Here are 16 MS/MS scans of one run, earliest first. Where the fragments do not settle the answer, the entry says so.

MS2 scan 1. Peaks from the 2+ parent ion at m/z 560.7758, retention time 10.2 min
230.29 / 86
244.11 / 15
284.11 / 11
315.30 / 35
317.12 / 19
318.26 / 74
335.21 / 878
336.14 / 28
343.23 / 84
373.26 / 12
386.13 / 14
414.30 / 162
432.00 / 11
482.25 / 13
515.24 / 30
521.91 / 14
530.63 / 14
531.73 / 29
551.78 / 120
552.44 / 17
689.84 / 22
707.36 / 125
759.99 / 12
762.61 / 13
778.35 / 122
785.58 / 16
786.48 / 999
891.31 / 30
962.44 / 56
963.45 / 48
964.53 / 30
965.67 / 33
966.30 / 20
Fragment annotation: 315.30: a1, 318.26: y2-NH3, 335.21: y2, 343.23: b1, 414.30: b2, 551.78: p-H2O²⁺, 707.36: y5, 778.35: y6, 786.48: b5
Candidates:
1. (tmt)-IAPC(cam)DC(cam)R (very likely)
Precursor mass error: +0.2 ppm
Peptide ends: one end was not made by the enzyme
Order taken from the database: P3-D5, C6-R7

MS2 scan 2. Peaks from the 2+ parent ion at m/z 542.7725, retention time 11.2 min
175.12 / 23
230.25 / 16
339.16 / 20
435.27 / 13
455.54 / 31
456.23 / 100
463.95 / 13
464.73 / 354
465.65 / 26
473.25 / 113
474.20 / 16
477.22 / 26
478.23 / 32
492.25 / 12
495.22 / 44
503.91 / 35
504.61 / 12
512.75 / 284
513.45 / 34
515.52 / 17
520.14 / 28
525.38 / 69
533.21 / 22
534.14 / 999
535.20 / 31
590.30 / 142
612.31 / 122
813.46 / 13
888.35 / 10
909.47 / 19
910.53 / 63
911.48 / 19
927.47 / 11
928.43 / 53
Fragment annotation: none
Candidates: no peptide assigned

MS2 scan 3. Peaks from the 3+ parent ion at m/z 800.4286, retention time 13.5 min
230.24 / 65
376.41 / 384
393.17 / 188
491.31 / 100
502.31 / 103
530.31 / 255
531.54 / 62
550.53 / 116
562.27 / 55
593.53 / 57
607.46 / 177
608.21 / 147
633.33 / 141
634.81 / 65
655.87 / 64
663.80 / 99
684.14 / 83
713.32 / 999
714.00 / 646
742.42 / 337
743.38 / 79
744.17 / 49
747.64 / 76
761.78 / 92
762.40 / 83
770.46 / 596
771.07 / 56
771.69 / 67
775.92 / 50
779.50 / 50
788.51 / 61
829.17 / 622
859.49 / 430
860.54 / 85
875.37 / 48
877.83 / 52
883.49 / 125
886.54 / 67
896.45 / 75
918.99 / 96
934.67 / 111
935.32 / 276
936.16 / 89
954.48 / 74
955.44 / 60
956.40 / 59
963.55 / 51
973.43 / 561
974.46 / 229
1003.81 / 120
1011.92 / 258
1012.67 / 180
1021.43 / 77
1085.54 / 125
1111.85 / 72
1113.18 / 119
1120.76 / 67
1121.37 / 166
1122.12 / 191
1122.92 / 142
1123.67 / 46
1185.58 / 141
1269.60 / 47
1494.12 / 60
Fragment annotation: 376.41: y1, 393.17: b1, 491.31: y2, 502.31: a2, 530.31: b2, 550.53: b5²⁺, 562.27: y3, 593.53: y9²⁺, 607.46: b6²⁺, 633.33: y4, 655.87: b7²⁺, 713.32: b8²⁺, 742.42: b4, 743.38: b4 iso1, 762.40: y5, 770.46: b9²⁺, 829.17: y11²⁺, 859.49: y6, 860.54: y6 iso1, 883.49: b11²⁺, 886.54: y12²⁺, 918.99: b12²⁺, 935.32: y13²⁺, 954.48: b13²⁺, 973.43: y7, 974.46: y7 iso1, 1003.81: y14²⁺, 1011.92: b14²⁺, 1185.58: y9
Candidates:
1. (tmt)-YHPDK(tmt)NPDNPEAADK(tmt) via the M+1 peak (very likely)
Order taken from the database: none

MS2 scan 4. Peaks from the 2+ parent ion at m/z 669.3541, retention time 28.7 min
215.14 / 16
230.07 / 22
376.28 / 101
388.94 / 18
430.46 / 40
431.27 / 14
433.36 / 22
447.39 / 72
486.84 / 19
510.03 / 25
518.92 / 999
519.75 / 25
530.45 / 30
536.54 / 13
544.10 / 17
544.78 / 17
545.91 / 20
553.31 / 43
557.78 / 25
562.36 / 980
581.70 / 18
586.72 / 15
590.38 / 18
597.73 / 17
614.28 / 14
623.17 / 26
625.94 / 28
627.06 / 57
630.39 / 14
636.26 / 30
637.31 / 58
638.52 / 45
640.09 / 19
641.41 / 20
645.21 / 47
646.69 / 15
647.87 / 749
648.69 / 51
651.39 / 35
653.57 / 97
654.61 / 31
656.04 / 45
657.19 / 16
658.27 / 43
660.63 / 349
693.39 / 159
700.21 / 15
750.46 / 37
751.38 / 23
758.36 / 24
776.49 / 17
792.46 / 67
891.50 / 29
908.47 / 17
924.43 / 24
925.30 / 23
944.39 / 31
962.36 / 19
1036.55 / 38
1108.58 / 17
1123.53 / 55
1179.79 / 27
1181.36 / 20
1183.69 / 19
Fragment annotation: 376.28: y1, 447.39: y2, 518.92: y7²⁺, 562.36: y3, 645.21: b6, 660.63: p-H2O²⁺, 693.39: y4, 758.36: b7-H2O, 792.46: y5, 891.50: b8, 944.39: b9-H2O, 1036.55: y7, 1123.53: y8
Candidates:
1. TISPM(ox)VMDAK(tmt) (near certain)
Precursor mass error: +0.2 ppm
Order taken from the database: T1-I2, P4-M5

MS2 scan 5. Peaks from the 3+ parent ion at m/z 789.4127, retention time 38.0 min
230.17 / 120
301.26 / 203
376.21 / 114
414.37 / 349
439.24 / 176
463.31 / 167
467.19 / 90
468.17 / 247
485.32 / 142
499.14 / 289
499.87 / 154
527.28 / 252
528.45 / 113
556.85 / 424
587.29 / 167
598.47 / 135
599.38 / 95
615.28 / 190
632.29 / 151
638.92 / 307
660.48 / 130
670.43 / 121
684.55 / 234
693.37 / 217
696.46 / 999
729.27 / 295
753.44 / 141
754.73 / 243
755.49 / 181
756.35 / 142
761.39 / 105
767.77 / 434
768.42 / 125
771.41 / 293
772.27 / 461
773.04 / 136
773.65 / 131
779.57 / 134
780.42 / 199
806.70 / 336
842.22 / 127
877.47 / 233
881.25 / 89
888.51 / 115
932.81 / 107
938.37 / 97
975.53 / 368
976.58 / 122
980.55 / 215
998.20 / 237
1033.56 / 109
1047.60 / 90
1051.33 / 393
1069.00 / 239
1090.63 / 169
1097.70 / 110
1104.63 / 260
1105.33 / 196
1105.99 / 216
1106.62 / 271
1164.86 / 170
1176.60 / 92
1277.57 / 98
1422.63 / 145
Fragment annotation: 301.26: b1, 376.21: y1, 463.31: y2, 485.32: b3, 638.92: y10²⁺ or b11²⁺, 684.55: b5, 696.46: b12²⁺, 779.57: b14-H2O²⁺, 806.70: y13²⁺, 842.22: y14²⁺, 877.47: y15²⁺, 888.51: y6, 975.53: y7, 976.58: y7 iso1, 998.20: y17²⁺, 1033.56: y18²⁺, 1090.63: y8 or b9
Candidates:
1. (tmt)-AALQAAPESADDSPSQLSK(tmt), carrying a sodium ion in place of a proton (+21.982 Da) at an undetermined site (very likely)
Organism: Mus musculus

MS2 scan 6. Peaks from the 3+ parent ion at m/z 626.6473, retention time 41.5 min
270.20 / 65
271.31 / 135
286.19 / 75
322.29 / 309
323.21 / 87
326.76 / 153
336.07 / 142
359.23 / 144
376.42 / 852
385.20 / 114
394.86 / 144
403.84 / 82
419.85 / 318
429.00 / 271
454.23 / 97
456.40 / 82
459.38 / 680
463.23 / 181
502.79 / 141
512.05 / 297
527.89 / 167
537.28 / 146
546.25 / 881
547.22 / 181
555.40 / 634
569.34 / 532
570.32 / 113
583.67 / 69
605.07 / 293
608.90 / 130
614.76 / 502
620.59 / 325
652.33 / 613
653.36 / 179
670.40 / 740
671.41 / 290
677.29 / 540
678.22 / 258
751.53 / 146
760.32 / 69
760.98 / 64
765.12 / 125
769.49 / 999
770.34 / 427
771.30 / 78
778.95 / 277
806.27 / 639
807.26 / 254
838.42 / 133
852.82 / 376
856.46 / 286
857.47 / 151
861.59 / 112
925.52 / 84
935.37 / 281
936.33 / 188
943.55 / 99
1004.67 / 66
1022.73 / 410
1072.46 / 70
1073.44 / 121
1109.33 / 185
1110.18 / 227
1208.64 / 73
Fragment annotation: 322.29: y2, 359.23: b1, 403.84: y6²⁺ or y10³⁺, 456.40: b2, 459.38: y3, 463.23: b7-H2O²⁺, 502.79: y8-H2O²⁺, 512.05: y8²⁺, 527.89: b8-H2O²⁺, 537.28: b8²⁺, 546.25: y4, 547.22: y4 iso1, 555.40: y9²⁺, 569.34: b3, 570.32: b3 iso1, 605.07: y10²⁺, 620.59: p-H2O³⁺, 652.33: b4-H2O, 653.36: b4-H2O iso1, 670.40: b4, 671.41: b4 iso1, 677.29: y5, 678.22: y5 iso1, 751.53: y13-H2O²⁺ or b5-H2O, 760.32: y13²⁺, 769.49: b5, 770.34: b5 iso1, 778.95: b12²⁺, 806.27: y6, 807.26: y6 iso1, 838.42: b6-H2O, 852.82: b13²⁺, 856.46: b6, 857.47: b6 iso1, 925.52: b7-H2O, 935.37: y7, 936.33: y7 iso1, 943.55: b7, 1072.46: b8, 1109.33: y9, 1208.64: y10
Candidates:
1. (tmt)-EPITVSSEQ(deam)MSHFR (near certain)
Precursor mass error: +0.5 ppm
Organism: Mus musculus
Order taken from the database: none

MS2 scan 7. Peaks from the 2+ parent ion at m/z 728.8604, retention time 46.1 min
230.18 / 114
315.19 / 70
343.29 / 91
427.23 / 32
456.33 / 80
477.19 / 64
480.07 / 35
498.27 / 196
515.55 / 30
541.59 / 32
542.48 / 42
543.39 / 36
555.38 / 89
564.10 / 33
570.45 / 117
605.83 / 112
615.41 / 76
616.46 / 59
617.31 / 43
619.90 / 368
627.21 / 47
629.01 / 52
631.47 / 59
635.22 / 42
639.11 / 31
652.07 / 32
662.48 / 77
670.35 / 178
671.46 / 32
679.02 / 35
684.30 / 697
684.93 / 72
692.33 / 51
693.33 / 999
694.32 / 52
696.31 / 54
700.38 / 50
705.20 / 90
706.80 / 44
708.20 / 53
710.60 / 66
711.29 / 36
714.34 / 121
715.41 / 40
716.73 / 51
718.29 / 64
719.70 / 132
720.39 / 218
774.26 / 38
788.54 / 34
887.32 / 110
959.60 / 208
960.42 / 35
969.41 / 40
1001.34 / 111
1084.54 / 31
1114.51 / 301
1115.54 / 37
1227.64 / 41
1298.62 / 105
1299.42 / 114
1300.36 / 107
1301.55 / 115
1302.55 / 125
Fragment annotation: 343.29: b1, 456.33: b2, 498.27: y4, 542.48: a3, 570.45: b3, 627.21: y5, 719.70: p-H2O²⁺, 887.32: y7, 959.60: b6, 960.42: b6 iso1, 1001.34: y8, 1114.51: y9, 1115.54: y9 iso1
Candidates:
1. (tmt)-ILNYPEQEEA with a sodium ion in place of a proton (+21.982 Da); the site is not settled (very likely)

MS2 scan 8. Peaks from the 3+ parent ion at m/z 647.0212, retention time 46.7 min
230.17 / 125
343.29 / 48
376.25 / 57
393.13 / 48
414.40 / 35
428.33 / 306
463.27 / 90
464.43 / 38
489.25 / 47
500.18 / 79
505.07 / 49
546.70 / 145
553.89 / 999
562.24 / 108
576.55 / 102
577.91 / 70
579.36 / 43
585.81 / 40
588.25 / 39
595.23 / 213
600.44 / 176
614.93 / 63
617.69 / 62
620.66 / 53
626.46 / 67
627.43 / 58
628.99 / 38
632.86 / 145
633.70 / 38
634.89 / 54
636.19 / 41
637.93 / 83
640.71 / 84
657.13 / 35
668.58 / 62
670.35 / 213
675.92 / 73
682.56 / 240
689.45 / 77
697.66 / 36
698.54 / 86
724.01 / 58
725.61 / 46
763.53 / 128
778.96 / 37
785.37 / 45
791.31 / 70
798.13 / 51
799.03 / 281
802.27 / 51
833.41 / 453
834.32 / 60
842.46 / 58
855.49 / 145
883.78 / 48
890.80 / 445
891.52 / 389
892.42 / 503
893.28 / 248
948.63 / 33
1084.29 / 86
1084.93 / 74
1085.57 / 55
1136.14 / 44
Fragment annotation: 343.29: b1, 376.25: y1, 414.40: b2, 428.33: y6²⁺, 463.27: y2, 464.43: y2 iso1, 562.24: b10-H2O²⁺, 576.55: y3, 577.91: y9²⁺, 600.44: b4, 632.86: y10-H2O²⁺, 670.35: y11²⁺, 682.56: b12²⁺, 763.53: y13²⁺, 785.37: b6, 799.03: y14²⁺, 855.49: y6
Candidates:
1. (tmt)-LAGEGQAIDGAELSK(tmt) with a sodium ion in place of a proton (+21.982 Da); the site is not settled (very likely)
Organism: Mus musculus

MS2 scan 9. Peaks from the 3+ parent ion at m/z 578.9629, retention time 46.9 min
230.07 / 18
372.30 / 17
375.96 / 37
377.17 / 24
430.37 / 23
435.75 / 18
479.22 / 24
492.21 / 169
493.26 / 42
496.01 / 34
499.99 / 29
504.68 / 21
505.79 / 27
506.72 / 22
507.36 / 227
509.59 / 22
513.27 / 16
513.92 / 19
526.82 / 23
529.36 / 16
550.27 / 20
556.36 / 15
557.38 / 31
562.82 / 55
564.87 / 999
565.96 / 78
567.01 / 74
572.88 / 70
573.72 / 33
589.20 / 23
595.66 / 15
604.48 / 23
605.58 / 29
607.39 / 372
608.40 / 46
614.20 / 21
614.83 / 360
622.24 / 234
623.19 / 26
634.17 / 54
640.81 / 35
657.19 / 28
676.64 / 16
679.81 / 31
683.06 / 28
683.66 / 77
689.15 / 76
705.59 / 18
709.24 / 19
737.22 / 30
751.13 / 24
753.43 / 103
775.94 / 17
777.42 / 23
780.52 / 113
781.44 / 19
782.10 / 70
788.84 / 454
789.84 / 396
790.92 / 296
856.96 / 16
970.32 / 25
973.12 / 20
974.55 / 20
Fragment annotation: none
Candidates: no peptide assigned

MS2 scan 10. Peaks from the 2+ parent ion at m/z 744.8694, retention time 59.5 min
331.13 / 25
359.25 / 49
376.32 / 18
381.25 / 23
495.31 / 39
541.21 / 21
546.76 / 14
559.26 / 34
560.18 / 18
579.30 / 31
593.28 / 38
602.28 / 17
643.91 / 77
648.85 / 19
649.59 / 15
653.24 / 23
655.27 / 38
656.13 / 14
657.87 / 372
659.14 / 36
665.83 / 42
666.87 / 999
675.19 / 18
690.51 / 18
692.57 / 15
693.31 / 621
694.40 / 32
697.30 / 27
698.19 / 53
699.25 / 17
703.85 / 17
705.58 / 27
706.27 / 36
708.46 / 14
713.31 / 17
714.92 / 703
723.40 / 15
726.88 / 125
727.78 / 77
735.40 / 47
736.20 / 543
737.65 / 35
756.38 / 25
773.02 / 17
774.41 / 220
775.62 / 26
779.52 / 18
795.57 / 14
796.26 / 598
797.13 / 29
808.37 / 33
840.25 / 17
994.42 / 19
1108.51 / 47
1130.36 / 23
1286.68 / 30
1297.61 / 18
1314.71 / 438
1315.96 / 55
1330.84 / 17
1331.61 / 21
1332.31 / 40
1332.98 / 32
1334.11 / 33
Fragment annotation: 381.25: b1, 495.31: b2, 653.24: a3, 693.31: y5, 694.40: y5 iso1, 736.20: p-H2O²⁺, 796.26: b4, 797.13: b4 iso1, 808.37: y6, 1108.51: y8, 1286.68: a8, 1314.71: b8
Candidates:
1. (tmt)-ENWDYLLER with a sodium ion in place of a proton (+21.982 Da) (unlocalised) (very likely)
Organism: Mus musculus

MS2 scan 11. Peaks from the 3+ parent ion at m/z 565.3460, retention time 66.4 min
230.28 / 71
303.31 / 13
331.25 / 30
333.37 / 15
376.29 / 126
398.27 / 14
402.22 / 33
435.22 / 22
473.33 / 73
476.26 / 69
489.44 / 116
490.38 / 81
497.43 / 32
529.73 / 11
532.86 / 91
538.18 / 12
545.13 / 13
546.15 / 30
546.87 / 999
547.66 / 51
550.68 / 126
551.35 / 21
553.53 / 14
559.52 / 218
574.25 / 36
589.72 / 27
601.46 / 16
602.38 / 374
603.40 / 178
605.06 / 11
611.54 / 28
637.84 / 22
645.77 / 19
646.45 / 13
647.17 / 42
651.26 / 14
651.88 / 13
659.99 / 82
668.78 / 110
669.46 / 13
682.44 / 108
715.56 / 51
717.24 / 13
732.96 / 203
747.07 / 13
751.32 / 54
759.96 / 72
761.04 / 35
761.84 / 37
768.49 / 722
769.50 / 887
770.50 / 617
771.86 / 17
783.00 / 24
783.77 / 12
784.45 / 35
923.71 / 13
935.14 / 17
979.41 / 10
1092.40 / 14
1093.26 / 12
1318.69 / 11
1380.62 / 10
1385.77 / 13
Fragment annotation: none
Candidates: none found

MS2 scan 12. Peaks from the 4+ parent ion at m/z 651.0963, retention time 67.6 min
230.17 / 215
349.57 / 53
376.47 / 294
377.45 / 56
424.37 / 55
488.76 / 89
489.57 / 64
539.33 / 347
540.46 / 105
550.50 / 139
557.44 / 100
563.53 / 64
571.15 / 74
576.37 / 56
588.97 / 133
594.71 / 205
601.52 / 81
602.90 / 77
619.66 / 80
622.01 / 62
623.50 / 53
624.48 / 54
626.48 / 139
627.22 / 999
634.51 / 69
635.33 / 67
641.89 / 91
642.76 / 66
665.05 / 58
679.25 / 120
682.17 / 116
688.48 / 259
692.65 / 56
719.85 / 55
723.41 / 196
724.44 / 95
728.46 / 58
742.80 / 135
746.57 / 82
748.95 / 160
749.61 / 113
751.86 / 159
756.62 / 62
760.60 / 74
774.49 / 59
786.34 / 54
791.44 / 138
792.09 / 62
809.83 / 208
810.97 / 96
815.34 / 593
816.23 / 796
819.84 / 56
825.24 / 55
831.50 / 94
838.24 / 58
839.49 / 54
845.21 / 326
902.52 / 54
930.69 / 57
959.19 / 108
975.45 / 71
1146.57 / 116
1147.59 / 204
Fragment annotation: none
Candidates: none found

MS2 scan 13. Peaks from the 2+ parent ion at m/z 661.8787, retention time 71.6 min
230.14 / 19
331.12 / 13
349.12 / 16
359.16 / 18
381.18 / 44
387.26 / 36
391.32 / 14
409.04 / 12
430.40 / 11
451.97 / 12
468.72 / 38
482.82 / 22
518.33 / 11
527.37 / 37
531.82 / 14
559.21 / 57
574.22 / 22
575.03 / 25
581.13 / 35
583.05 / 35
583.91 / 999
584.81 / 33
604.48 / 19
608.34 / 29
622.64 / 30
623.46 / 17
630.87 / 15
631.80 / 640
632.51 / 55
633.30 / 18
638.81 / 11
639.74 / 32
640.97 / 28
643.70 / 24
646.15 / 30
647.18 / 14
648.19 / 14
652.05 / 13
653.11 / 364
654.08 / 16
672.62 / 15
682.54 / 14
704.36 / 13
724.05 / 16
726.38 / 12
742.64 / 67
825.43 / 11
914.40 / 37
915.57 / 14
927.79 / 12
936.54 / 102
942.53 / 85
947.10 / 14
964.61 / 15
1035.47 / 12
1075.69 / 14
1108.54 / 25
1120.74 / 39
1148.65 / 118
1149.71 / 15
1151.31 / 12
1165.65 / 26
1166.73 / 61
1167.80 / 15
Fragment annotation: 381.18: b1, 387.26: y3, 581.13: b3, 653.11: p-H2O²⁺, 936.54: b6, 942.53: y8, 1148.65: b8, 1149.71: b8 iso1
Candidates:
1. (tmt)-EAEILEVLR with a sodium ion in place of a proton (+21.982 Da) (unlocalised) (very likely)

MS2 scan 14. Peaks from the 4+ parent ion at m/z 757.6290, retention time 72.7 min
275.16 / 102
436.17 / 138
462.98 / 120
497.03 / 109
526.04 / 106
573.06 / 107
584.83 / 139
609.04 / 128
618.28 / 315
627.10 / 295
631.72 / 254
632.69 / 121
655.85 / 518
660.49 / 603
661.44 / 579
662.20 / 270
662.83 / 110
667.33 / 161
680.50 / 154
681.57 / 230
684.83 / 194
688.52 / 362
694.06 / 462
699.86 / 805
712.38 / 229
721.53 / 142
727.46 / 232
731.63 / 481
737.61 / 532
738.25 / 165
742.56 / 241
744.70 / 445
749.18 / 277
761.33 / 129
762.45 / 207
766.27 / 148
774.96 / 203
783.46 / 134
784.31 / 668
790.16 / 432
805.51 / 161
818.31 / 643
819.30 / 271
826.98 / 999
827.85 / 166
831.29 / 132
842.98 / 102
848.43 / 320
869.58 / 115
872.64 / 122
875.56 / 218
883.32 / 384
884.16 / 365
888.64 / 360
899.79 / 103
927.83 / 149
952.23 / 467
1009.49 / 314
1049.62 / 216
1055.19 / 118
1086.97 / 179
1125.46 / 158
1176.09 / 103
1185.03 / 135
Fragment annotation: none
Candidates: no reliable match

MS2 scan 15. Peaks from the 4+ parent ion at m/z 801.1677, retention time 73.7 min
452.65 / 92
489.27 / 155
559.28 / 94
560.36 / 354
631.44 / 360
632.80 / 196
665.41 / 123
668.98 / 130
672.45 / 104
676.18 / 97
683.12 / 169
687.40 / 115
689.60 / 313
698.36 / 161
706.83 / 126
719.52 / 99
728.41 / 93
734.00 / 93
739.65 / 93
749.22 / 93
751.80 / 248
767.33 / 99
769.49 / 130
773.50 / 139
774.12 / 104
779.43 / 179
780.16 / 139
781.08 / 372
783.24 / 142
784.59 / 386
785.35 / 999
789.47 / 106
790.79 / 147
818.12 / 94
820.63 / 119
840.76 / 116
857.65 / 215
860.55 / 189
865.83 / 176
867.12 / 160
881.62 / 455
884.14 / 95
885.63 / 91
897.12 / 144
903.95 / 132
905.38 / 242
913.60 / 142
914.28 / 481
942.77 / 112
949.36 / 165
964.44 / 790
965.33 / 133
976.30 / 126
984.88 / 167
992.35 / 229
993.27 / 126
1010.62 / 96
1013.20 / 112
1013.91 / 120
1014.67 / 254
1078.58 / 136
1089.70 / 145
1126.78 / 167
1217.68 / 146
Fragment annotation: 489.27: y2, 560.36: y3, 631.44: y4, 687.40: b5, 781.08: y12-H2O²⁺, 914.28: y14²⁺, 949.36: b7, 976.30: b16²⁺, 1013.91: y16²⁺, 1078.58: y17²⁺, 1089.70: b18²⁺, 1217.68: b20²⁺
Candidates:
1. (tmt)-AVASEDM(ox)PESLPEAEQLLQQHAAIK(tmt), carrying a sodium ion in place of a proton (+21.982 Da) at an undetermined site (very likely)
Organism: Mus musculus

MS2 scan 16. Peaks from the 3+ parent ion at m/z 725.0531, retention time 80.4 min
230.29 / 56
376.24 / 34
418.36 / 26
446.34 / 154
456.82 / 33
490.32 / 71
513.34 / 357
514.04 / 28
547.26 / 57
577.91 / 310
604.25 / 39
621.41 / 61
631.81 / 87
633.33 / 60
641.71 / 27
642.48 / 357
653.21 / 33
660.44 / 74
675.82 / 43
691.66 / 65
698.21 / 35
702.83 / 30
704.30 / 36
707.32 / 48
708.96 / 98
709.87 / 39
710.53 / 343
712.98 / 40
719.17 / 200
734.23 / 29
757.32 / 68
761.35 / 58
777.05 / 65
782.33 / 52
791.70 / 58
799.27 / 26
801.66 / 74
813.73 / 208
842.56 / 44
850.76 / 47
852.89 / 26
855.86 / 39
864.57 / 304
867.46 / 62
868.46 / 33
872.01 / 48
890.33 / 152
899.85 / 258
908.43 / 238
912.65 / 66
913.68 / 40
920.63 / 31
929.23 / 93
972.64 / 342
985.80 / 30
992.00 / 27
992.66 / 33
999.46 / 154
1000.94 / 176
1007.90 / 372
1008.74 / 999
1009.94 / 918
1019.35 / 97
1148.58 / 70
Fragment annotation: none
Candidates: not identified

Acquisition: Species listed for the study: Homo sapiens and Mus musculus. The study asks how the CTLH (GID) ubiquitin ligase complex, directed by YPEL5, eliminates RNA-regulatory proteins during late erythropoiesis. These runs are the 12 basic reversed-phase fractions of one TMT-multiplexed proteomics experiment on sorted blood reticulocytes, apparently comparing mice deficient in UBE2H or MAEA (CTLH pathway components) with controls. Conditions of this sample: material: sorted blood reticulocytes; method: TMT multiplexed, SPS-MS3 with FAIMS; fraction: BPRP fraction 12. The protein sample was treated with trypsin for digestion. Fragment ions were generated by CID. Fragment masses are of low resolution, good to about 0.5 m/z.